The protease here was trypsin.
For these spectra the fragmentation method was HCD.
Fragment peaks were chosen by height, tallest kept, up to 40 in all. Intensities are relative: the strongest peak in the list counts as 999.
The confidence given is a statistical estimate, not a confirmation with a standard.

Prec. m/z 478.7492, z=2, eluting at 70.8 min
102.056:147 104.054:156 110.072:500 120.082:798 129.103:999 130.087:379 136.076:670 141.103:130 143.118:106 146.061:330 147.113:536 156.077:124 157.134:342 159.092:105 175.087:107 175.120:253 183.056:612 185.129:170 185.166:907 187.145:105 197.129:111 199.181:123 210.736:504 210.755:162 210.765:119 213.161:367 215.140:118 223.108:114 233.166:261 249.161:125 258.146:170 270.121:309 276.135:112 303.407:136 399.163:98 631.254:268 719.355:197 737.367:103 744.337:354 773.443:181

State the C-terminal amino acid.
Residue: asparagine (N).

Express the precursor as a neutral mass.
955.484 Da, which is the difference m/z − 1.00728 multiplied by 2.

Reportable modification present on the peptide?
No.

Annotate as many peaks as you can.
| m/z | ion |
|---|---|
| 270.121 | y2 |
| 399.163 | y3 |
| 631.254 | y5 |
| 744.337 | y6 |
| 213.161 | b2 |
| 185.166 | a2 |
| 102.056 | immonium E |
| 104.054 | immonium M |
| 110.072 | immonium H |

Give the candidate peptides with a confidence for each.
VIITMEHN
Certainty: 95%

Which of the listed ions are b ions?
b2.